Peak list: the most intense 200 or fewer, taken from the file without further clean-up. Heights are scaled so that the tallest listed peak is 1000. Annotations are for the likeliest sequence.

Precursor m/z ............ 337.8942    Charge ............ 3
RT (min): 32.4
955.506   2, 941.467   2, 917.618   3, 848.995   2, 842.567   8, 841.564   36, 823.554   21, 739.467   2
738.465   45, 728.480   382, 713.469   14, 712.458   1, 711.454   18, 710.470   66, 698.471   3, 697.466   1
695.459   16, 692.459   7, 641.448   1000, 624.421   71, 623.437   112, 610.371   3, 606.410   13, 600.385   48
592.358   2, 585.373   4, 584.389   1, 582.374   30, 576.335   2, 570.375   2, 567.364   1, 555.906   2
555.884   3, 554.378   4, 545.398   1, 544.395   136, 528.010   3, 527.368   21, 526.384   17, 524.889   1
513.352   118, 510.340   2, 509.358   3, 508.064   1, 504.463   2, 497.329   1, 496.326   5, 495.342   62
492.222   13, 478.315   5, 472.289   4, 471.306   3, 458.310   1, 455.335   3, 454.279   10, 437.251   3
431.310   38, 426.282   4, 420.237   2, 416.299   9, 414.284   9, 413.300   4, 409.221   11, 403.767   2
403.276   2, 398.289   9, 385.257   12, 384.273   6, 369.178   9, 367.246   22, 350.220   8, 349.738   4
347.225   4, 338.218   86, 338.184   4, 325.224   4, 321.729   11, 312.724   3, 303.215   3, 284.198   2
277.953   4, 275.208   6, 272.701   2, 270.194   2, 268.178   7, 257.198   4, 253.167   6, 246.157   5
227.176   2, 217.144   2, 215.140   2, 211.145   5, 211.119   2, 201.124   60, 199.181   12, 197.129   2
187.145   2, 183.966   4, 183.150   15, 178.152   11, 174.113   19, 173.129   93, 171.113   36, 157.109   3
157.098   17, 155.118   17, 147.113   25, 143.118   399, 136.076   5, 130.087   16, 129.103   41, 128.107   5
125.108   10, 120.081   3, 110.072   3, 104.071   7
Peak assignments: 147.113 y1 +K; 275.208 y2 +K; 431.310 y3 +R; 544.395 y4 +L; 272.701 y4++; 641.448 y5 +P; 728.480 y6 +S; 841.564 y7 +L; 171.113 b2 +GL; 284.198 b3 +L; 129.103 y1-H2O; 130.087 y1-NH3; 257.198 y2-H2O; 413.300 y3-H2O; 414.284 y3-NH3; 526.384 y4-H2O; 527.368 y4-NH3; 624.421 y5-NH3; 710.470 y6-H2O; 711.454 y6-NH3; 823.554 y7-H2O; 143.118 a2; 173.129 internal LS-CO; 183.150 internal PL-CO; 199.181 internal LL-CO; 201.124 internal LS; 211.145 internal PL; 227.176 internal LL; 270.194 internal LR; 367.246 internal PLR; 398.289 internal LRK; 454.279 internal SPLR; 495.342 internal PLRK; 545.398 y4 M+1; 712.458 y6-NH3 M+1; 842.567 y7 M+1
Likeliest peptide: GLLSPLRKK (99%)
Intensity explained: 77%; Bonds covered: 7 of 8; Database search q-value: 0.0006; Source protein: E3 ubiquitin-protein ligase listerin (LTN1, O94822); Organism: Homo sapiens; Precursor neutral mass: 1010.661 Da; Order taken from the database: G1-L2

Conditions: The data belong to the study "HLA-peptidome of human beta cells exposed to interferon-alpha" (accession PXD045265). The specimen is from Homo sapiens. Sample conditions: strain: ECN90 beta-cell line; material: pancreatic beta cells; treatment: interferon-alpha; fraction: odd HPLC fractions pool. Enzyme field: none; sample not digested. Instrument = Q Exactive HF.